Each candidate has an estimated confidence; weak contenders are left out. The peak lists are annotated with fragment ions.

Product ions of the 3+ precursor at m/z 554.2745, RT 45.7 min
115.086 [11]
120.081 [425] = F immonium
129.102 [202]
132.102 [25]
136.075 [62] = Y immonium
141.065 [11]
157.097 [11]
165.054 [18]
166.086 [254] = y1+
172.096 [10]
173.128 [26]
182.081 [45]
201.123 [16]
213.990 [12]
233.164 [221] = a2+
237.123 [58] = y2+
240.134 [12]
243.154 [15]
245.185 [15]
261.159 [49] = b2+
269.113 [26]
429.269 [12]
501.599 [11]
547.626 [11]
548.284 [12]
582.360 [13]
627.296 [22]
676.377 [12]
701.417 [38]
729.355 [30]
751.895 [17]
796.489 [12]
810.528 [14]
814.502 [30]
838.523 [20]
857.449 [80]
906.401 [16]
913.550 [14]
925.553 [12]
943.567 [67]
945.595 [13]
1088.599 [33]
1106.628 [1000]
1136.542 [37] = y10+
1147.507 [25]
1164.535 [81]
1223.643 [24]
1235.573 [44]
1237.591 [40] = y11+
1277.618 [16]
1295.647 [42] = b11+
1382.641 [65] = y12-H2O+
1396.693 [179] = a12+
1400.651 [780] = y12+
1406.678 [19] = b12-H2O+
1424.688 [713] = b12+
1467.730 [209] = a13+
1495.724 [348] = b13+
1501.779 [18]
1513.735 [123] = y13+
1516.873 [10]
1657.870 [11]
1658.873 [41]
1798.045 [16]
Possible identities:
* FIYTREGRQSGEAF (secure)
Mods: none; Elemental formula: C74H109N21O23; Monoisotopic mass: 1659.8005 Da; Mass error: +0.7 ppm; Share of listed intensity explained: 62%; Bonds covered: 7 of 13; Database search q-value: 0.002; Protein match: Heterogeneous nuclear ribonucleoprotein F (HNRNPF, P52597); Species: Homo sapiens; Observed mass: 1659.802 Da

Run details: Species in the dataset: Homo sapiens and Human immunodeficiency virus 1. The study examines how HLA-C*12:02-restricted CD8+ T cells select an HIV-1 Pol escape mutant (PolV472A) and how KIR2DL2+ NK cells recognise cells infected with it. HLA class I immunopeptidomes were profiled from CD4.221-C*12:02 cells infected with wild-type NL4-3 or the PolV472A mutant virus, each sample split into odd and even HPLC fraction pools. Experimental condition: strain: CD4.221-C*12:02; material: B lymphoblastoid cells; treatment: HIV-1 NL4-3 infection; genotype: virus wild type; time: 3 days post infection; extract: HLA class I peptides (W6/32 immunoprecipitation); fraction: odd fraction pool. A protease was not used on the sample before the peptides were measured. The instrument was Q Exactive HF.